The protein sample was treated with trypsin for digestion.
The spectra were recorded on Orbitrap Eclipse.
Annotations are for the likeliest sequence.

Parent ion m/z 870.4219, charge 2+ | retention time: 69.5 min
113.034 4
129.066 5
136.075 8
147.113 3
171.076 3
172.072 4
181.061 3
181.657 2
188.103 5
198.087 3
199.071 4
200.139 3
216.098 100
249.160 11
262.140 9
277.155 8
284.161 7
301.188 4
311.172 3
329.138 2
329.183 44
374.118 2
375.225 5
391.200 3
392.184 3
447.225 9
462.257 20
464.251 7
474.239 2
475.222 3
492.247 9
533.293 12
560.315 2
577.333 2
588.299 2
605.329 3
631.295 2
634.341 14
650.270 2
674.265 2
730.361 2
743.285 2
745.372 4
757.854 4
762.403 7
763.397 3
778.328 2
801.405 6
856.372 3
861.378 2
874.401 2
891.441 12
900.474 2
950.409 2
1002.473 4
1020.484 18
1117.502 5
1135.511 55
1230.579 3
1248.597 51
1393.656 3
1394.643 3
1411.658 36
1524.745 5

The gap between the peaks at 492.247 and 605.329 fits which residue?
The difference is 113.082, which corresponds to leucine or isoleucine (L/I), residue mass 113.084.

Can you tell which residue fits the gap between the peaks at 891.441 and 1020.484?
The step is 129.043; glutamate (E) has residue mass 129.043 and matches it.

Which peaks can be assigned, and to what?
216.098 = b2; 1135.511 = y10; 1248.597 = y11; 329.183 = b3; 1411.658 = y12; 462.257 = y4; 1020.484 = y9; 634.341 = y6; 891.441 = y8; 533.293 = y5; 249.160 = internal IY-CO; 262.140 = y2; 492.247 = b4; 277.155 = internal IY; 136.075 = imm Y; 762.403 = y7; 464.251 = a4; 375.225 = y3; 1524.745 = y13; 188.103 = a2; 1117.502 = y10-H2O; 1002.473 = y9-H2O; 745.372 = y7-NH3; 199.071 = b2-NH3; 301.188 = a3; 1230.579 = y11-H2O; 475.222 = b4-NH3; 605.329 = b5; 311.172 = b3-H2O; 1394.643 = y12-NH3; 198.087 = b2-H2O; 392.184 = internal YLD; 147.113 = y1; 1393.656 = y12-H2O; 391.200 = internal NIY; 474.239 = b4-H2O; 588.299 = b5-NH3; 374.118 = internal DEE; 577.333 = a5

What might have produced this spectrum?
{"TNIYLDEEQTASLDK": "high"}

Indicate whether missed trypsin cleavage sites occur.
None present.